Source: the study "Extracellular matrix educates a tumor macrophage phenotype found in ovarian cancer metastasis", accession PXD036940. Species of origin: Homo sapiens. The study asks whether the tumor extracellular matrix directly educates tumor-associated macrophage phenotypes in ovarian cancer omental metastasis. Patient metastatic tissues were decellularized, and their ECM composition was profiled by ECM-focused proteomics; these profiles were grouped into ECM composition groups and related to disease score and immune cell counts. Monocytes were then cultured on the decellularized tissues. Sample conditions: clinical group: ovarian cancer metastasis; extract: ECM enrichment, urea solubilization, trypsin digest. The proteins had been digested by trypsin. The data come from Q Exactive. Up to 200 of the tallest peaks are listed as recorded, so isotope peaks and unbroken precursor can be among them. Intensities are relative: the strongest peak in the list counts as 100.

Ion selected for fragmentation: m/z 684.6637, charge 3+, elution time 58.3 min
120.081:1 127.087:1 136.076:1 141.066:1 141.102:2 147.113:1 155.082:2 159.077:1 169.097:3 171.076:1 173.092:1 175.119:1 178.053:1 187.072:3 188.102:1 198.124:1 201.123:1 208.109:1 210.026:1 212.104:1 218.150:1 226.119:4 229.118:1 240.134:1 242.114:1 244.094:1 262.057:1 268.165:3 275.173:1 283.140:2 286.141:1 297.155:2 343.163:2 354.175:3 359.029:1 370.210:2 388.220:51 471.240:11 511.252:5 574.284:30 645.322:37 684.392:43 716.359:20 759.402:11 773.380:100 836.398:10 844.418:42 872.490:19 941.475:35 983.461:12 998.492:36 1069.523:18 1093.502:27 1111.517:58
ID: unknown
Neutral mass: 2050.969 Da